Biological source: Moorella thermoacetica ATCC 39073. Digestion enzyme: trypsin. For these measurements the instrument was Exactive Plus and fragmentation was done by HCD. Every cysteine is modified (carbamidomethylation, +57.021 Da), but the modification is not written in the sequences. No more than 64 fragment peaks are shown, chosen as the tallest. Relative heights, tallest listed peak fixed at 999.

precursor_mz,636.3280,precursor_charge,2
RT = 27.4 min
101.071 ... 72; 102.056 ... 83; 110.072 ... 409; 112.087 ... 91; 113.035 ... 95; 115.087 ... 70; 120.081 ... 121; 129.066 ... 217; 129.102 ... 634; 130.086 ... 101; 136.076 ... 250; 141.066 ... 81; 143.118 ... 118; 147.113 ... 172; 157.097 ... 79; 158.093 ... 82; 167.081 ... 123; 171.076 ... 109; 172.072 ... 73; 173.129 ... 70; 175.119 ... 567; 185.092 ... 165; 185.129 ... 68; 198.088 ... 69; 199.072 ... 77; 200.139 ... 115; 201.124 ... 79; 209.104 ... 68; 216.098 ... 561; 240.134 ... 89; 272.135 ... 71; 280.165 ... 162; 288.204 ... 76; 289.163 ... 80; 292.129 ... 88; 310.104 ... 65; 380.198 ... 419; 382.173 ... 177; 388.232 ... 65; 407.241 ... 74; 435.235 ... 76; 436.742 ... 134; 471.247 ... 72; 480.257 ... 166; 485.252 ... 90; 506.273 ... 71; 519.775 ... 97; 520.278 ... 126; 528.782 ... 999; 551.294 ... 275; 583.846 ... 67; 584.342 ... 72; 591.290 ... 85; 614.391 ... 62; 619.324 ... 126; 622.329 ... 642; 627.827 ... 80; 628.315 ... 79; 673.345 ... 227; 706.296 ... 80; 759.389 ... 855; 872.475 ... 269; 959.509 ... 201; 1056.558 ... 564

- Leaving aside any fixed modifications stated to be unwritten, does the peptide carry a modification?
  None.

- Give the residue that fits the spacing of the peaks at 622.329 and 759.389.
  With a residue mass of 137.059, histidine (H) matches the gap of 137.060.

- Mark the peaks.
  y1 175.119
y2 289.163
y3 388.232
y4 551.294
y5 622.329
y6 759.389
y6++ 380.198
y7 872.475
y7++ 436.742
y8 959.509
y8++ 480.257
y9 1056.558
y9++ 528.782
b2 216.098
y1-NH3 158.093
y2-NH3 272.135
y8-H2O++ 471.247
y9-H2O++ 519.775
b2-H2O 198.088
b2-NH3 199.072
b4-H2O 382.173
internal PS-CO 157.097
internal PS-H2O 167.081
internal SI-CO 173.129
internal PS 185.092
internal SI 201.124
internal HA 209.104
internal PSIH 435.235
internal IHAY 485.252
internal PSIHA 506.273
H immonium 110.072
R-NH3 immonium 112.087
Y immonium 136.076
y9-H2O++ iso1 520.278

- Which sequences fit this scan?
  {"TNPSIHAYVNR": "99%"}

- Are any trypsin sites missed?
  No missed sites.